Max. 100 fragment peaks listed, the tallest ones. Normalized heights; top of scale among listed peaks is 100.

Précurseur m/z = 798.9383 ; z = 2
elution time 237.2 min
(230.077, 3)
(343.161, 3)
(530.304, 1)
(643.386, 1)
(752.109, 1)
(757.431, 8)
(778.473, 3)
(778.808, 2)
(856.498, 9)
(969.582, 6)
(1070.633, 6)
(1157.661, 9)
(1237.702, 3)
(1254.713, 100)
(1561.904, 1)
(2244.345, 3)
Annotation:
b2	230.077
b3	343.161
y4	530.304
y5	643.386
y6	757.431
y7	856.498
y8	969.582
y9	1070.633
y10	1157.661
y11	1254.713
Possible peptides:
  NDIPSTLVNIQNLR (0.99)
Modifications: none
Species: Physcomitrium patens
Observed mass: 1595.862 Da

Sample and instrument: Species: Physcomitrium patens. Digestion: trypsin. Acquired on LTQ Orbitrap Velos.